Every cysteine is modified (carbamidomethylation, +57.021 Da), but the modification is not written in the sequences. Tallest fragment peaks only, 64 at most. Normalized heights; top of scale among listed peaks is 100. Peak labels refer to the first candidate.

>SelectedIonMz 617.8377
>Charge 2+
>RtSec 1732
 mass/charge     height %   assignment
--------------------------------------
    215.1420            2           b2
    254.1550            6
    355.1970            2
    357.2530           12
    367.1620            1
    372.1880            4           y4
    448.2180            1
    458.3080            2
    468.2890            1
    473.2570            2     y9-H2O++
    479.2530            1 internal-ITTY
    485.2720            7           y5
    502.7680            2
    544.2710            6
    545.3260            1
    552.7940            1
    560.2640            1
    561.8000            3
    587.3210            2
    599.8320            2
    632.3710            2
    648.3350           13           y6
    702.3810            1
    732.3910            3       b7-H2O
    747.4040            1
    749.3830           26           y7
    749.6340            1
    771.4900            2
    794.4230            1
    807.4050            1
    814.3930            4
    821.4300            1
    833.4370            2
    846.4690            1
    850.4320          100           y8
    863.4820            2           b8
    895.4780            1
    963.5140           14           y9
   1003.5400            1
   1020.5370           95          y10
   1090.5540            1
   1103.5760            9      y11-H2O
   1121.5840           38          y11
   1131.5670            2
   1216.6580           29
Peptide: LTGITTYLAD[Dehydrated]GK 0.85
Calculated mass: 1233.6605 Da; Precursor error: +0.3 ppm; Matched intensity: 77%; Observed mass: 1233.661 Da; Order taken from the database: A9-K12

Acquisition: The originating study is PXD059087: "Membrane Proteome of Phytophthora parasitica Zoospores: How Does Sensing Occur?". The sample was obtained from Phytophthora nicotianae. The sample: material: zoospore cell body membrane fraction; time: zoospore stage; medium: V8 liquid medium, then 2% water agar for 7 days, zoospores released in water; extract: membrane-enriched (Mem-PER), SDS-PAGE gel band in-gel tryptic digest. The digest was prepared with trypsin. MS used: timsTOF Pro.